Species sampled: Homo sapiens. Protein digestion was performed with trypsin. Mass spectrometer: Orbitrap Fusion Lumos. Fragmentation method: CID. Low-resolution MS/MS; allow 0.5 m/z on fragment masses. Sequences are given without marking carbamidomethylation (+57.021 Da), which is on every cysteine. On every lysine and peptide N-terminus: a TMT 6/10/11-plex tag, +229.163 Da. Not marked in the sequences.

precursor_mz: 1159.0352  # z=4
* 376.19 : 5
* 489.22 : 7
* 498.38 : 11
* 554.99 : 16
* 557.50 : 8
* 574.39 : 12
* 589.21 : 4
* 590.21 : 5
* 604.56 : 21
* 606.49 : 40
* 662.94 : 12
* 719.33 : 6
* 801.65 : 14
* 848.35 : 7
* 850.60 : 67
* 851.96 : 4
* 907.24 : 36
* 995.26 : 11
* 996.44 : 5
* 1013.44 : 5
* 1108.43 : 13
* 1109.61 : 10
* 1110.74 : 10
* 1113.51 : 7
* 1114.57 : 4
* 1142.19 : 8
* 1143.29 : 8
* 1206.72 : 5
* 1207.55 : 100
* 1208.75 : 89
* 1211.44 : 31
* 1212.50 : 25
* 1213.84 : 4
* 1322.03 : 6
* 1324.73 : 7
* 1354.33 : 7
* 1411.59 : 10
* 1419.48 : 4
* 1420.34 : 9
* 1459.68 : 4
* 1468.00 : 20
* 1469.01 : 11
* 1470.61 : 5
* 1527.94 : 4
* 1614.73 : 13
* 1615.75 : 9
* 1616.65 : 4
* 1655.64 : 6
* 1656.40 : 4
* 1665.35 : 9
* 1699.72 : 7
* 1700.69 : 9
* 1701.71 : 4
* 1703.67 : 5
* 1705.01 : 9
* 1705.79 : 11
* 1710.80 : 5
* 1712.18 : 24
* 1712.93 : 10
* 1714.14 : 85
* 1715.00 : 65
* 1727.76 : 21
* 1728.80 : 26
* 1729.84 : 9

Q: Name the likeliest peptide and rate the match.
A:
  SESGEEM[Oxidation]LVPFQDTPVEVEQNTELPDYLPEDES[Phospho]PTK [0.98]

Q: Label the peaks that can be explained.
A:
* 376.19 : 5 y1
* 489.22 : 7 ?
* 498.38 : 11 b7^2
* 554.99 : 16 b8^2
* 557.50 : 8 y8-98^2 or y7^2
* 574.39 : 12 y3
* 589.21 : 4 ?
* 590.21 : 5 b4
* 604.56 : 21 ?
* 606.49 : 40 y8^2
* 662.94 : 12 y9^2
* 719.33 : 6 b5
* 801.65 : 14 y11^2 or y12-98^2
* 848.35 : 7 b6
* 850.60 : 67 y12^2
* 851.96 : 4 ?
* 907.24 : 36 y13^2
* 995.26 : 11 b7
* 996.44 : 5 b7 isotope
* 1013.44 : 5 ?
* 1108.43 : 13 b8
* 1109.61 : 10 b8 isotope
* 1110.74 : 10 b18^2
* 1113.51 : 7 y8-98
* 1114.57 : 4 ?
* 1142.19 : 8 ?
* 1143.29 : 8 y17^2
* 1206.72 : 5 ?
* 1207.55 : 100 b9 or y18^2
* 1208.75 : 89 ?
* 1211.44 : 31 y8
* 1212.50 : 25 y8 isotope
* 1213.84 : 4 ?
* 1322.03 : 6 ?
* 1324.73 : 7 y9
* 1354.33 : 7 ?
* 1411.59 : 10 b23^2
* 1419.48 : 4 y22^2
* 1420.34 : 9 ?
* 1459.68 : 4 ?
* 1468.00 : 20 b24^2
* 1469.01 : 11 ?
* 1470.61 : 5 ?
* 1527.94 : 4 y24^2
* 1614.73 : 13 ?
* 1615.75 : 9 ?
* 1616.65 : 4 ?
* 1655.64 : 6 ?
* 1656.40 : 4 ?
* 1665.35 : 9 y26^2
* 1699.72 : 7 y12
* 1700.69 : 9 y12 isotope
* 1701.71 : 4 ?
* 1703.67 : 5 ?
* 1705.01 : 9 ?
* 1705.79 : 11 ?
* 1710.80 : 5 ?
* 1712.18 : 24 b28^2
* 1712.93 : 10 ?
* 1714.14 : 85 y27^2
* 1715.00 : 65 ?
* 1727.76 : 21 ?
* 1728.80 : 26 ?
* 1729.84 : 9 ?